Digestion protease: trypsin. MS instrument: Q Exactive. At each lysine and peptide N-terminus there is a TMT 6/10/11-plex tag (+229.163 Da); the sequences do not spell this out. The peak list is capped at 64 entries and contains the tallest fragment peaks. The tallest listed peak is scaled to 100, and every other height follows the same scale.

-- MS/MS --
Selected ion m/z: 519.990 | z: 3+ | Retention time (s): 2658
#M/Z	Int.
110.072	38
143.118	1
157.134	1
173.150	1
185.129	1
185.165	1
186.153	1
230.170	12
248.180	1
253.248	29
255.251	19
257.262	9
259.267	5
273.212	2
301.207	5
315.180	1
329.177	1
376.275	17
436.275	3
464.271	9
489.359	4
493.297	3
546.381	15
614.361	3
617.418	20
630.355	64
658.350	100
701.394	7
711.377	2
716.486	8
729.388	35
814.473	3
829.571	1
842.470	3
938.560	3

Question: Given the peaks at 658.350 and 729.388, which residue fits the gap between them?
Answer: The residue matching the gap of 71.038 is alanine (A), residue mass 71.037.

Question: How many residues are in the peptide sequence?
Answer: 11 residues.

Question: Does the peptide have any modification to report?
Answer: Modifications to report: none.

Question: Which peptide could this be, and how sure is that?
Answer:
#1 AYGHALVAGIK 99%

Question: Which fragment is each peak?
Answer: 110.072 [immonium H], 157.134 [internal AL-CO], 185.129 [internal AL], 230.170 [tag ion], 273.212 [a1], 301.207 [b1], 376.275 [y1], 436.275 [a2], 464.271 [b2], 489.359 [y2], 493.297 [a3], 546.381 [y3], 617.418 [y4], 630.355 [a4], 658.350 [b4], 701.394 [a5], 711.377 [b5-H2O], 716.486 [y5], 729.388 [b5], 814.473 [a6], 829.571 [y6], 842.470 [b6]

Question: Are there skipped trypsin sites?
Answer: None.

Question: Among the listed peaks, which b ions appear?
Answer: b1, b2, b4, b5 and b6.

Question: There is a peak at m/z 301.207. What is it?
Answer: The signal at m/z 301.207 is annotated b1: the first residue (A), charge 1+.

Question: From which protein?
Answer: 60S ribosomal protein L27 (KIW84_014168, A0A9D5BME2, Pisum sativum), residues 37 to 47.